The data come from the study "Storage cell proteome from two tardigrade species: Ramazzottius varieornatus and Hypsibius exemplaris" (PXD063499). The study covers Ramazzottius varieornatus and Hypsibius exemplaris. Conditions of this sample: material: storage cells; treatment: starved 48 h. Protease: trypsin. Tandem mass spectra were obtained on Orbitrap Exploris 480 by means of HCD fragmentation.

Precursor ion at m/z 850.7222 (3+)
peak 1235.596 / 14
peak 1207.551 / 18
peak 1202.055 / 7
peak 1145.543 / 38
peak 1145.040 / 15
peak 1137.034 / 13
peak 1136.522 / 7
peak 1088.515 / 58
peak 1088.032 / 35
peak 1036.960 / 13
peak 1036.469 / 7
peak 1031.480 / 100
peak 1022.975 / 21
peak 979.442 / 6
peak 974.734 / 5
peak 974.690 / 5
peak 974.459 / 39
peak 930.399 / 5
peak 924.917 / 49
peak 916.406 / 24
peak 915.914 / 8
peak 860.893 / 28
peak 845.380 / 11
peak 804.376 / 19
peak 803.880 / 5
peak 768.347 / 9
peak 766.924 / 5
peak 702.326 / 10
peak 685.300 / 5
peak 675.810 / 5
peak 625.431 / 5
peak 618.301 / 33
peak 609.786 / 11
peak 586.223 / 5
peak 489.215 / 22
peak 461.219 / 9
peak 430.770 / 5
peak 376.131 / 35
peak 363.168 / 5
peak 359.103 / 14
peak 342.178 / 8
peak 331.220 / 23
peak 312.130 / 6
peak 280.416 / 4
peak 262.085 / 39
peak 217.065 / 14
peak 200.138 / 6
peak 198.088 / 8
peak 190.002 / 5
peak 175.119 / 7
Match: M(ox)NNINVQNANADQGAGGYQQDRR (confidence 0.99)
Theoretical neutral mass: 2549.1426 Da
Intensity explained: 76%
Protein: Small ribosomal subunit protein eS17 (RvY_01278-1, A0A1D1UFQ8)
Species: Ramazzottius varieornatus
Observed mass: 2549.145 Da
Explained peaks:
peak 1235.596 / 14 (y11)
peak 1207.551 / 18 (unassigned)
peak 1202.055 / 7 (y22 2+)
peak 1145.543 / 38 (y21 2+ 13C)
peak 1145.040 / 15 (y21 2+)
peak 1137.034 / 13 (unassigned)
peak 1136.522 / 7 (y21-NH3 2+)
peak 1088.515 / 58 (unassigned)
peak 1088.032 / 35 (y20 2+)
peak 1036.960 / 13 (unassigned)
peak 1036.469 / 7 (unassigned)
peak 1031.480 / 100 (y19 2+)
peak 1022.975 / 21 (y19-NH3 2+)
peak 979.442 / 6 (unassigned)
peak 974.734 / 5 (unassigned)
peak 974.690 / 5 (unassigned)
peak 974.459 / 39 (y18 2+)
peak 930.399 / 5 (unassigned)
peak 924.917 / 49 (y17 2+)
peak 916.406 / 24 (y17-NH3 2+)
peak 915.914 / 8 (y17-H2O 2+)
peak 860.893 / 28 (y16 2+)
peak 845.380 / 11 (unassigned)
peak 804.376 / 19 (unassigned)
peak 803.880 / 5 (y15 2+)
peak 768.347 / 9 (y14 2+)
peak 766.924 / 5 (unassigned)
peak 702.326 / 10 (b6)
peak 685.300 / 5 (b6-NH3)
peak 675.810 / 5 (y12 2+)
peak 625.431 / 5 (unassigned)
peak 618.301 / 33 (y11 2+)
peak 609.786 / 11 (y11-NH3 2+)
peak 586.223 / 5 (b5-NH3)
peak 489.215 / 22 (b4)
peak 461.219 / 9 (a4)
peak 430.770 / 5 (unassigned)
peak 376.131 / 35 (b3)
peak 363.168 / 5 (unassigned)
peak 359.103 / 14 (b3-NH3)
peak 342.178 / 8 (internal NNI)
peak 331.220 / 23 (y2)
peak 312.130 / 6 (b3-CH4SO)
peak 280.416 / 4 (unassigned)
peak 262.085 / 39 (b2)
peak 217.065 / 14 (unassigned)
peak 200.138 / 6 (unassigned)
peak 198.088 / 8 (b2-CH4SO)
peak 190.002 / 5 (unassigned)
peak 175.119 / 7 (y1)